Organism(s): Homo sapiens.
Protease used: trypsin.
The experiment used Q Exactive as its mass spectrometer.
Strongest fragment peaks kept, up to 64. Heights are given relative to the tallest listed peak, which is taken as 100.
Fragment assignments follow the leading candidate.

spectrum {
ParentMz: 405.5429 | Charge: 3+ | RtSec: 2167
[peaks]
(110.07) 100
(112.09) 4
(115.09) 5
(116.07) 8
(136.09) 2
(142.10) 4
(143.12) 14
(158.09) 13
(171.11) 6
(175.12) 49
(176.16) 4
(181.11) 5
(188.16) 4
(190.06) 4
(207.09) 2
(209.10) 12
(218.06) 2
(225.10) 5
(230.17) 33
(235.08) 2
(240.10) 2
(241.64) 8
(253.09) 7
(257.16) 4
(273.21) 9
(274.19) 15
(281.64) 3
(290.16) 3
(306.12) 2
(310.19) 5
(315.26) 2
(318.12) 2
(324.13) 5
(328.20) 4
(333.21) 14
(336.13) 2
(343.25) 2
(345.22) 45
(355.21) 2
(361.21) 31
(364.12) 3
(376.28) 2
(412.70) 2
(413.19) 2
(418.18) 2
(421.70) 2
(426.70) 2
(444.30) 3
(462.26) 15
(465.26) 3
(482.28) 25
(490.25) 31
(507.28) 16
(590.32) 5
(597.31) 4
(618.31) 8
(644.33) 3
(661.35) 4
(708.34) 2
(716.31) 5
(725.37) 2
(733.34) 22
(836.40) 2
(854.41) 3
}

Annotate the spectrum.
175.12 [y1 +R], 274.19 [y2 +V], 345.22 [y3 +A], 482.28 [y4 +H], 241.64 [y4++], 597.31 [y5 +D], 725.37 [y6 +Q], 854.41 [y7 +E], 361.21 [b1 +(+229.16)-M], 490.25 [b2 +E], 618.31 [b3 +Q], 733.34 [b4 +D], 158.09 [y1-NH3], 257.16 [y2-NH3], 328.20 [y3-NH3], 465.26 [y4-NH3], 708.34 [y6-NH3], 836.40 [y7-H2O], 716.31 [b4-NH3], 426.70 [b5-H2O++], 333.21 [a1], 462.26 [a2], 590.32 [a3], 143.12 [int(AV-CO)], 171.11 [int(AV)], 181.11 [int(HA-CO)], 209.10 [int(HA)], 225.10 [int(DH-CO)], 253.09 [int(DH)], 324.13 [int(DHA)], 110.07 [imm. H], 112.09 [imm. R-NH3], 230.17 [tag ion]

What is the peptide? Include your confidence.
1) (+229.16)-MEQDHAVR - almost certain, 99%

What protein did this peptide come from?
Serine/threonine-protein kinase 10 (STK10, O94804), residues 627 to 634.

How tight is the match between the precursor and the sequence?
Calculation gives m/z 405.5432, hence an error of -0.6 ppm.

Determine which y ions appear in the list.
y1, y2, y3, y4, y5, y6 and y7.

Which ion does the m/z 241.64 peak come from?
Ion y4++ is the peak at m/z 241.64: the last 4 residues (HAVR), charge 2+.